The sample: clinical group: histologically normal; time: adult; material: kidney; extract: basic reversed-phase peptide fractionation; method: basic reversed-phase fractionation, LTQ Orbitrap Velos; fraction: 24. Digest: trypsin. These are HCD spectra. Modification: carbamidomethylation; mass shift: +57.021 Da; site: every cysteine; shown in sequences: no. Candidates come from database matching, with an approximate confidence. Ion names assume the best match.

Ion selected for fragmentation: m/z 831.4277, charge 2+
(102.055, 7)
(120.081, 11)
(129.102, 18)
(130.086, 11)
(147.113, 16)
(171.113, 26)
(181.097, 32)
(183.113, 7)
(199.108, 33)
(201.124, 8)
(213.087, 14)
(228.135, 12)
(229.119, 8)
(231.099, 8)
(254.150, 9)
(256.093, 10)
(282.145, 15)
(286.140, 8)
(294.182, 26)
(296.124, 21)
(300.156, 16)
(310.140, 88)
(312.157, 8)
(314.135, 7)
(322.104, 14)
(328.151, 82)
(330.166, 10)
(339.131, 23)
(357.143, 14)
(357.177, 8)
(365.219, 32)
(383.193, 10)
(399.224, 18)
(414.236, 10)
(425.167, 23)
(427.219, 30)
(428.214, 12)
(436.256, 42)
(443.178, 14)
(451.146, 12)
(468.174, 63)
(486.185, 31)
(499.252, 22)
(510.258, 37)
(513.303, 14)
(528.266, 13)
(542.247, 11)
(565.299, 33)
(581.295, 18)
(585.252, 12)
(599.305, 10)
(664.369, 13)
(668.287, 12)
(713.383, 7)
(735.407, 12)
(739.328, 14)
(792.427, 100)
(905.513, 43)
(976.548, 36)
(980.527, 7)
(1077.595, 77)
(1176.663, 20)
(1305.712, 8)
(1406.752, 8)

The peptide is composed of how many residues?
It has 16 residues.

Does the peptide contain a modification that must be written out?
Yes, the peptide bears carbamylation on the N-terminus.

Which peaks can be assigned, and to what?
y1 +K at 147.113; y2 +F at 294.182; y3 +A at 365.219; y4 +A at 436.256; y5 +E at 565.299; y6 +V at 664.369; y7 +A at 735.407; y8 +G at 792.427; y9 +I at 905.513; y10 +A at 976.548; y11 +T at 1077.595; y12 +V at 1176.663; y13 +E at 1305.712; y14 +T at 1406.752; b2 +[Carbamyl]-DP at 256.093; b3 +T at 357.143; b4 +E at 486.185; b5 +V at 585.252; y1-H2O at 129.102; y1-NH3 at 130.086; b3-H2O at 339.131; b4-H2O at 468.174; b6-H2O at 668.287; b7-H2O at 739.328; internal IG at 171.113; internal PT-H2O at 181.097; internal VT-H2O at 183.113; internal PT at 199.108; internal VT at 201.124; internal TE-H2O at 213.087; internal GAV at 228.135; internal EV at 229.119; internal TE at 231.099; internal AVE-H2O at 282.145; internal AVE at 300.156; internal PTE-H2O at 310.140; internal TEV-H2O at 312.157; internal PTE at 328.151; internal TEV at 330.166; internal GAVE at 357.177; internal PTEV at 427.219; internal PTEVT at 528.266; internal PTEVTA at 599.305; imm. E at 102.055; imm. F at 120.081

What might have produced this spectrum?
[Carbamyl]-DPTEVTAIGAVEAAFK
Conf.: secure, 99%